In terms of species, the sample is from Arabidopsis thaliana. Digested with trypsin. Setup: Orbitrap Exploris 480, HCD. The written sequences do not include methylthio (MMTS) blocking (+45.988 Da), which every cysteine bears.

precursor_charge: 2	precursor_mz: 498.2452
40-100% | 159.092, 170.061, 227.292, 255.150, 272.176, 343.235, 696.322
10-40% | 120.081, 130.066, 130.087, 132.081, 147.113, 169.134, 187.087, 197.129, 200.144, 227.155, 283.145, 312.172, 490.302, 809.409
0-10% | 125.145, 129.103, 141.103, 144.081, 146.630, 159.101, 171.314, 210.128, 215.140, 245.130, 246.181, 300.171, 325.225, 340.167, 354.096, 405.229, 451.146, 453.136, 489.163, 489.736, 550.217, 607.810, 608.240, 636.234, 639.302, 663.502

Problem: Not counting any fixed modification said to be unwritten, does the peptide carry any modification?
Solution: The answer is no.

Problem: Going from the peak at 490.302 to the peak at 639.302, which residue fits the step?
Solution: Spacing 149.000 -> cysteine (C) with methylthio (MMTS) blocking, residue mass 148.997.

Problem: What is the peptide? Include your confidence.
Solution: WIGCFPVK, 0.99

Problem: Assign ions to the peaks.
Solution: [(147.113, "y1"), (246.181, "y2"), (343.235, "y3"), (490.302, "y4"), (639.302, "y5"), (696.322, "y6"), (809.409, "y7"), (300.171, "b2"), (129.103, "y1-H2O"), (130.087, "y1-NH3"), (325.225, "y3-H2O"), (272.176, "a2"), (489.736, "precursor-NH3++"), (169.134, "int. PV-CO"), (197.129, "int. PV"), (245.130, "int. FP"), (354.096, "int. GCF"), (451.146, "int. GCFP"), (120.081, "immonium F"), (159.092, "immonium W")]